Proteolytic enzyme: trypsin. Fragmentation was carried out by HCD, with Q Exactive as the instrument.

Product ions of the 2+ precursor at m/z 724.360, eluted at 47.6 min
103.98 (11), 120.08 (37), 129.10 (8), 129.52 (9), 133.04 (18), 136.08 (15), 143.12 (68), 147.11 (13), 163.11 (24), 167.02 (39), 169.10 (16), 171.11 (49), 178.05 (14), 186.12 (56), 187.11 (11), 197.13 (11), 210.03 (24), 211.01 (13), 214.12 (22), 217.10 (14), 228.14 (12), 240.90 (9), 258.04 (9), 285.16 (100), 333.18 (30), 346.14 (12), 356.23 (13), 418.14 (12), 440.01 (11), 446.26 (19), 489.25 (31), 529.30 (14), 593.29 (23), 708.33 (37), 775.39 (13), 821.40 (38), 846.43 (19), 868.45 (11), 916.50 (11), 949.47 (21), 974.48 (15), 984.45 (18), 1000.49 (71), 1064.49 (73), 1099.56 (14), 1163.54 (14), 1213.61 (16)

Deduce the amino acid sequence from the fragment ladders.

Precursor (2+) at m/z 724.360: neutral mass 1446.705 Da.

y series | from C-terminus | start H2O + H+ (19.018):
y1 147.11: +128.09 = K
y(n) 333.18: +186.07 = a gap that could be W, or A + D, or E + G
y(n) 446.26: +113.08 = L/I
y(n) 593.29: +147.03 = M(+15.99)
y(n) 708.33: +115.04 = a gap consistent with D
y(n) 821.40: +113.07 = L/I
y(n) 949.47: +128.07 = Q
y(n) 1064.49: +115.02 = D
y(n) 1163.54: +99.05 = V
From the last y ion to the whole peptide (MH+): 284.17 = a gap that could be Q + R

We read the b series from the N-terminus, starting from a proton (1.007):
b2 171.11: +170.10 = a gap that could be A + V, or G + L/I
b3 285.16: +114.05 = N

From these steps alone: (170.10 Da)NVDQL(115.04 Da)M[Oxidation]L(186.07 Da)K. Leu and Ile weigh the same, so both are written L.

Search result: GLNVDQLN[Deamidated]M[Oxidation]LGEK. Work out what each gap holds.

GL weighs 170.106, for the gap of 170.10.
N[Deamidated] weighs 115.027, for the gap of 115.04.
GE weighs 186.064, for the gap of 186.07.
Calculated mass 1446.702 Da; observed 1446.705 Da.

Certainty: very strong, 99%
Peak identities:
147.11	y(1)
333.18	y(3)
446.26	y(4)
593.29	y(5)
708.33	y(6)
821.40	y(7)
949.47	y(8)
1064.49	y(9)
1163.54	y(10)
171.11	b(2)
285.16	b(3)
129.10	y(1)-H2O
529.30	y(5)-CH4SO
1000.49	y(9)-CH4SO
1099.56	y(10)-CH4SO
1213.61	y(11)-CH4SO
984.45	b(9)-H2O
143.12	a(2)
186.12	int. NV-CO
214.12	int. NV
228.14	int. LN